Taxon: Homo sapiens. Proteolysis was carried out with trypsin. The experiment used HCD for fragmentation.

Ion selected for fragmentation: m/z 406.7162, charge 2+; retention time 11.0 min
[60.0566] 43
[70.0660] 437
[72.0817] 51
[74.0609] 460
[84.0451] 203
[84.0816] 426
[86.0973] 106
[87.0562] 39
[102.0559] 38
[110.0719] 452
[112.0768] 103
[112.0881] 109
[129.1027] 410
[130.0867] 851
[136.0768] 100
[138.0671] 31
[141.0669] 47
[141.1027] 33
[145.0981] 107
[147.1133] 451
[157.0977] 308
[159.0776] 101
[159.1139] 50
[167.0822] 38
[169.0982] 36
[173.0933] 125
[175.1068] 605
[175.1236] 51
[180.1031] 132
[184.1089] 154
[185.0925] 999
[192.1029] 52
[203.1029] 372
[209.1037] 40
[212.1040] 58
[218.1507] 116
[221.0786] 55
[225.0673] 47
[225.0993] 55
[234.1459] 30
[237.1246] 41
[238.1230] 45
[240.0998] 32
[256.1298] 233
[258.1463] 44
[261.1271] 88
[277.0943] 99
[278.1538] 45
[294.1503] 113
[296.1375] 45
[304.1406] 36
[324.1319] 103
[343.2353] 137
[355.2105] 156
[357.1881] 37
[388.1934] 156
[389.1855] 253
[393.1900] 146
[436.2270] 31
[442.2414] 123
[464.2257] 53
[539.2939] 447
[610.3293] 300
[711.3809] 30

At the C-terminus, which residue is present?
K, lysine.

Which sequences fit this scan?
- TTAPSHAK (0.99)

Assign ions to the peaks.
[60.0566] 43 [none]
[70.0660] 437 [immonium P]
[72.0817] 51 [none]
[74.0609] 460 [a1]
[84.0451] 203 [none]
[84.0816] 426 [immonium K-NH3]
[86.0973] 106 [none]
[87.0562] 39 [none]
[102.0559] 38 [none]
[110.0719] 452 [immonium H]
[112.0768] 103 [none]
[112.0881] 109 [none]
[129.1027] 410 [y1-H2O]
[130.0867] 851 [y1-NH3]
[136.0768] 100 [none]
[138.0671] 31 [none]
[141.0669] 47 [none]
[141.1027] 33 [AP-CO internal]
[145.0981] 107 [TA-CO internal]
[147.1133] 451 [y1]
[157.0977] 308 [none]
[159.0776] 101 [none]
[159.1139] 50 [none]
[167.0822] 38 [none]
[169.0982] 36 [AP internal]
[173.0933] 125 [TA internal]
[175.1068] 605 [a2]
[175.1236] 51 [none]
[180.1031] 132 [none]
[184.1089] 154 [none]
[185.0925] 999 [b2-H2O]
[192.1029] 52 [none]
[203.1029] 372 [b2]
[209.1037] 40 [HA internal]
[212.1040] 58 [none]
[218.1507] 116 [y2]
[221.0786] 55 [none]
[225.0673] 47 [none]
[225.0993] 55 [SH internal]
[234.1459] 30 [none]
[237.1246] 41 [none]
[238.1230] 45 [none]
[240.0998] 32 [none]
[256.1298] 233 [b3-H2O]
[258.1463] 44 [none]
[261.1271] 88 [none]
[277.0943] 99 [none]
[278.1538] 45 [none]
[294.1503] 113 [none]
[296.1375] 45 [SHA internal]
[304.1406] 36 [none]
[324.1319] 103 [none]
[343.2353] 137 [none]
[355.2105] 156 [y3]
[357.1881] 37 [none]
[388.1934] 156 [none]
[389.1855] 253 [none]
[393.1900] 146 [APSH internal]
[436.2270] 31 [none]
[442.2414] 123 [y4]
[464.2257] 53 [none]
[539.2939] 447 [y5]
[610.3293] 300 [y6]
[711.3809] 30 [y7]

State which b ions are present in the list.
b2.

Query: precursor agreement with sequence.
The theoretical m/z is 406.7167, which gives an error of -1.2 ppm.

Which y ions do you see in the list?
y1, y2, y3, y4, y5, y6 and y7.